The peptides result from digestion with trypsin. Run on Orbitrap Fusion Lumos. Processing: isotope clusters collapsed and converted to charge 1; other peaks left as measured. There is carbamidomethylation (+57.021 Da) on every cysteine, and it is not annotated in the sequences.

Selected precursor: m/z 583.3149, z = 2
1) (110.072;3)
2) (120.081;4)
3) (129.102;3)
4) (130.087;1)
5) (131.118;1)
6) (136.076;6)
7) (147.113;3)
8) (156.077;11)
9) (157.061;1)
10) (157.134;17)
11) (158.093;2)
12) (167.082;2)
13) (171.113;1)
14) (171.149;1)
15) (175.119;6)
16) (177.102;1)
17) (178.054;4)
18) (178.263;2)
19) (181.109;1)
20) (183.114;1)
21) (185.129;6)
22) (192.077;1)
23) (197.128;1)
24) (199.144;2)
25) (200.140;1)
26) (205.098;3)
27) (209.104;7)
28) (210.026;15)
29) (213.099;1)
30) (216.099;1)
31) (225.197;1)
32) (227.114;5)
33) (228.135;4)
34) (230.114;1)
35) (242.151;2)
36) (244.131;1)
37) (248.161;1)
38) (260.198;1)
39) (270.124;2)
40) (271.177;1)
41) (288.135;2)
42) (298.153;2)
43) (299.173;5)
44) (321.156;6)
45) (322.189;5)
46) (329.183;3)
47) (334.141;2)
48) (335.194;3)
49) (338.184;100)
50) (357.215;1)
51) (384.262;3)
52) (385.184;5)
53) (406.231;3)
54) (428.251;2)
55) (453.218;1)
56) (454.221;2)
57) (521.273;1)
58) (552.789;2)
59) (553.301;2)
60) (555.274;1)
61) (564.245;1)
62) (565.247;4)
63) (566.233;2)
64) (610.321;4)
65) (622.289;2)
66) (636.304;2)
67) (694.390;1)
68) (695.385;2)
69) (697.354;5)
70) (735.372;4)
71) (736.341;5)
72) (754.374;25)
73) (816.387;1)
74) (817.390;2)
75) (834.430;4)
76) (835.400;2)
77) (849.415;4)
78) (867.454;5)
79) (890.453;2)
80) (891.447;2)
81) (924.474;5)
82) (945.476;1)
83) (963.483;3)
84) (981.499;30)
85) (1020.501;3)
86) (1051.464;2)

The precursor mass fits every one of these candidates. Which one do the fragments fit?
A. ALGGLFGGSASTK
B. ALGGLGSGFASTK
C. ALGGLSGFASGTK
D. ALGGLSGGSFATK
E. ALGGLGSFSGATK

Option B: ALGGLGSGFASTK.

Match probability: 99%
Peak identities: y11 (981.499), y8 (754.374), a2 (157.134), b2 (185.129), b4 (299.173), y10 (924.474), y7 (697.354), y9 (867.454), imm(F) (120.081), LGG internal (228.135), y6 (610.321), y3 (335.194), y11-H2O (963.483), y1-H2O (129.102), y4 (406.231), y1 (147.113), b3 (242.151), y5 (553.301), y2 (248.161), a4 (271.177), y1-NH3 (130.087)